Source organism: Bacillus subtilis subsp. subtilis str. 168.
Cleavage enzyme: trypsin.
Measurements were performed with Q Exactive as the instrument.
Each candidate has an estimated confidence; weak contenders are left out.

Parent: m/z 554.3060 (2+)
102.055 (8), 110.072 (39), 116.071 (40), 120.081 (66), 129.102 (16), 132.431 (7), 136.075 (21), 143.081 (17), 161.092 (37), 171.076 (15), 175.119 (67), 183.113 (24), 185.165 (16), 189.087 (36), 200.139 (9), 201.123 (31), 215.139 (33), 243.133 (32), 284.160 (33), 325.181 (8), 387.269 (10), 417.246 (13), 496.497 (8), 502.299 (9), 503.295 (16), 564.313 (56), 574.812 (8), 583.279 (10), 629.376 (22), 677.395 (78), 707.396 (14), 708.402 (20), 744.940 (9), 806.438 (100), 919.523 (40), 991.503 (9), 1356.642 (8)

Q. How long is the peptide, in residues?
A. 9 residues.

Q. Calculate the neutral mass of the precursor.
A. 1106.597 Da, which is the difference m/z − 1.00728 multiplied by 2.

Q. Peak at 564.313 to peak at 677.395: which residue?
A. The residue matching the gap of 113.082 is leucine or isoleucine (L/I), residue mass 113.084.

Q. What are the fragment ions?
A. {"y1+ +R": 175.119, "y3+ +LE": 417.246, "y4+ +F": 564.313, "y5+ +L": 677.395, "y6+ +E": 806.438, "y7+ +L": 919.523, "b2+ +ST": 189.087, "b2-H2O+": 171.076, "b3-H2O+": 284.160, "a2+": 161.092, "TL internal": 215.139, "LE internal": 243.133, "immonium E": 102.055, "immonium F": 120.081}

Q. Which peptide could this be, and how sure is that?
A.
1) STLELFLER - very strong

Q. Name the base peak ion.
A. What appears at m/z 806.438 is y6+, namely the last 6 residues (ELFLER), charge 1+.

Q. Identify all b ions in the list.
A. b2.

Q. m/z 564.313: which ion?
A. It is y4+ at m/z 564.313: the last 4 residues (FLER), charge 1+.